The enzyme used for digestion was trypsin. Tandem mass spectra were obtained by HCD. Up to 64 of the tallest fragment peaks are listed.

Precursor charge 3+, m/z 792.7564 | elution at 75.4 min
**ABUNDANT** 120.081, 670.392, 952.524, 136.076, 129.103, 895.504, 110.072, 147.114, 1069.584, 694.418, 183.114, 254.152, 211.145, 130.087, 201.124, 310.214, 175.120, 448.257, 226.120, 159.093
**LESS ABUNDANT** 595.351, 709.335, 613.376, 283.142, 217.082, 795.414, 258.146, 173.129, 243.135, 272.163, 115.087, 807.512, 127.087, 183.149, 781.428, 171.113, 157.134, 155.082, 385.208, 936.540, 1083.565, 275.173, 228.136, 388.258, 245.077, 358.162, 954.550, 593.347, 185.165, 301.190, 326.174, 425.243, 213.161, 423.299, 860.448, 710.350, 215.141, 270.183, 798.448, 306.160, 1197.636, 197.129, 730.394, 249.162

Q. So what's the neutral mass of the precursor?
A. Subtract 1.00728 from the m/z and multiply the result by 3: 2375.247 Da.

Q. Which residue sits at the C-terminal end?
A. K (lysine).

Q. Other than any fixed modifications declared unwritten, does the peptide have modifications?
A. None to report.

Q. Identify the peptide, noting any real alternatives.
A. LGVDPLVIELDEMGPQGPQLQK
Estimated probability: 99%

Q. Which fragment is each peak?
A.
* 129.103 = y(1)-H2O
* 130.087 = y(1)-NH3
* 147.114 = y(1)
* 171.113 = b(2)
* 258.146 = y(2)-NH3
* 270.183 = b(3)
* 275.173 = y(2)
* 283.142 = int GPQ
* 310.214 = int PLV
* 326.174 = int DPL
* 358.162 = int ELD
* 385.208 = b(4)
* 388.258 = y(3)
* 423.299 = int PLVI
* 425.243 = int VDPL
* 448.257 = y(8)(2+)
* 595.351 = b(6)
* 613.376 = y(5)
* 670.392 = y(6)
* 694.418 = b(7)
* 781.428 = y(7)-NH3
* 798.448 = y(7)
* 807.512 = b(8)
* 895.504 = y(8)
* 936.540 = b(9)
* 952.524 = y(9)
* 1083.565 = y(10)